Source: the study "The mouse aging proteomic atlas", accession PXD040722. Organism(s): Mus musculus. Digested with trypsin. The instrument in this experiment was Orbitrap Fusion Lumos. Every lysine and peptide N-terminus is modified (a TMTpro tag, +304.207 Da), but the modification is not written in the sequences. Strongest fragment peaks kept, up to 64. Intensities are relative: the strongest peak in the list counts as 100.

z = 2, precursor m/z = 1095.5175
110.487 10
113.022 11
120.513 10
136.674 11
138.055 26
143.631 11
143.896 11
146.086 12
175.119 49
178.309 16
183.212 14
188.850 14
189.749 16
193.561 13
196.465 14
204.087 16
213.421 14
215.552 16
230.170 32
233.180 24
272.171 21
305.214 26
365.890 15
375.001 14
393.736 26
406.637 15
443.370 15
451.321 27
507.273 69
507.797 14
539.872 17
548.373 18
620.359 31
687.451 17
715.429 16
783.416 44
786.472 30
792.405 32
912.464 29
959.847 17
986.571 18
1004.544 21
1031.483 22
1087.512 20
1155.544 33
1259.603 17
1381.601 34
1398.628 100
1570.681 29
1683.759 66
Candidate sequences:
1. SDIGDNENEEYLNFAR - 0.99
PTMs: only the fixed ones
Formula: C87[13C]7H141N23[15N]2O35
Error: +0.3 ppm
Backbone bonds with an ion: 9 of 15
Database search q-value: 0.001
Order not fixed by the main ion series: S1-D2, G4-D5, N6-E7, N8-E9, N13-A15
Fragment assignments:
175.119 → y1
305.214 → cleaved tag
507.273 → b2
620.359 → b3
783.416 → y6
792.405 → b5
912.464 → y7
1155.544 → y9
1381.601 → y11-NH3
1398.628 → y11
1570.681 → b11
1683.759 → b12